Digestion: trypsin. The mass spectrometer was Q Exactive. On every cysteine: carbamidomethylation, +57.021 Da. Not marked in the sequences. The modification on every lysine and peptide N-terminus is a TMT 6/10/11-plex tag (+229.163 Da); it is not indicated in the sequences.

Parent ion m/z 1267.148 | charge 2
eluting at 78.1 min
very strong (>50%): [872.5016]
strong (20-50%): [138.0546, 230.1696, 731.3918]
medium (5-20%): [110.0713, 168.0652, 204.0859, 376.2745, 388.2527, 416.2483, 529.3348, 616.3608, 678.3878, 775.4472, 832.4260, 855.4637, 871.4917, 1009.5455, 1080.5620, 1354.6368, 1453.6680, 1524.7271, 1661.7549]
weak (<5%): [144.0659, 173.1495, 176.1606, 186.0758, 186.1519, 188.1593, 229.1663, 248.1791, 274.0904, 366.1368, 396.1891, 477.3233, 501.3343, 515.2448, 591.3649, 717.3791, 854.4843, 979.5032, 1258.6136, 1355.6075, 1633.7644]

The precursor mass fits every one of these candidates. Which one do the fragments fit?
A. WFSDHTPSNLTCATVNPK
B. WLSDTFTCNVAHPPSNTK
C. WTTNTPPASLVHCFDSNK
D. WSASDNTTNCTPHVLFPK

Candidate B, WLSDTFTCNVAHPPSNTK. Matches among the b and y ions: 3 for A, 16 for B, 2 for C and 2 for D.

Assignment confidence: 99%
Assigned peaks: 376.2745 [y(1)], 477.3233 [y(2)], 591.3649 [y(3)], 678.3878 [y(4)], 775.4472 [y(5)], 872.5016 [y(6)], 1009.5455 [y(7)], 416.2483 [b(1)], 529.3348 [b(2)], 616.3608 [b(3)], 731.3918 [b(4)], 832.4260 [b(5)], 979.5032 [b(6)], 1080.5620 [b(7)], 1354.6368 [b(9)], 1524.7271 [b(11)], 854.4843 [y(6)-H2O], 855.4637 [y(6)-NH3], 388.2527 [a(1)], 501.3343 [a(2)], 1258.6136 [parent-NH3++], 396.1891 [internal PPSN], 110.0713 [imm(H)], 230.1696 [cleaved tag]